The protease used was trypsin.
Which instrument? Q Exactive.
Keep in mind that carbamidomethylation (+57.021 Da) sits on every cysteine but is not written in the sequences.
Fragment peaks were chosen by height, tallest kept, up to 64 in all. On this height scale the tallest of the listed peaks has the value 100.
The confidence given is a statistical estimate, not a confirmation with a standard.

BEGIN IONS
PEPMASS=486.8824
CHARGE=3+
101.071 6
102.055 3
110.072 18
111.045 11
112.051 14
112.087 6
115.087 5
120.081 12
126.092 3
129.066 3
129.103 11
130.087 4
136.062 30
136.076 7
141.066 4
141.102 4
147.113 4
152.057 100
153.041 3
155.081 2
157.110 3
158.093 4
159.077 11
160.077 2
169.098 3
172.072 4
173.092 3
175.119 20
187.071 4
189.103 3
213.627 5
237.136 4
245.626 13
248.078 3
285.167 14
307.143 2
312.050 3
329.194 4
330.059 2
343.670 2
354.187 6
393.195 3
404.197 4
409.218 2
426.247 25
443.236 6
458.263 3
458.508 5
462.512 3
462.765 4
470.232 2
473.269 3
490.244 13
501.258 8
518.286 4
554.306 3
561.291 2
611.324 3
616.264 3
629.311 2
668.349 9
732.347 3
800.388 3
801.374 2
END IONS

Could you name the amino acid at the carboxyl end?
The residue is arginine (R).

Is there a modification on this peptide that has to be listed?
Yes (phosphorylation on S3 and oxidation on M12).

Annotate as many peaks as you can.
426.25 -> y4-CH4SO, 175.12 -> y1, 285.17 -> b2, 490.24 -> y4, 245.63 -> y4²⁺, 120.08 -> imm F, 668.35 -> y8-CH4SO, 501.26 -> b4-H3PO4, 112.09 -> imm R-NH3, 354.19 -> b3-H3PO4, 101.07 -> imm Q, 213.63 -> y4-CH4SO²⁺, 172.07 -> int GGG, 329.19 -> y3-CH4SO, 158.09 -> y1-NH3, 800.39 -> b8-H3PO4, 393.20 -> y3, 611.32 -> y7-CH4SO, 554.31 -> y6-CH4SO, 157.11 -> y1-H2O, 732.35 -> y8, 629.31 -> b5-H3PO4, 343.67 -> b6-H3PO4²⁺

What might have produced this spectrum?
1) RQS[Phospho]FQGGGAPAM[Oxidation]R | 99%

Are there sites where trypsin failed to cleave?
Total missed: 1 (after R1).

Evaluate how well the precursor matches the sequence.
The calculated m/z is 486.8818, so the error is +1.3 ppm.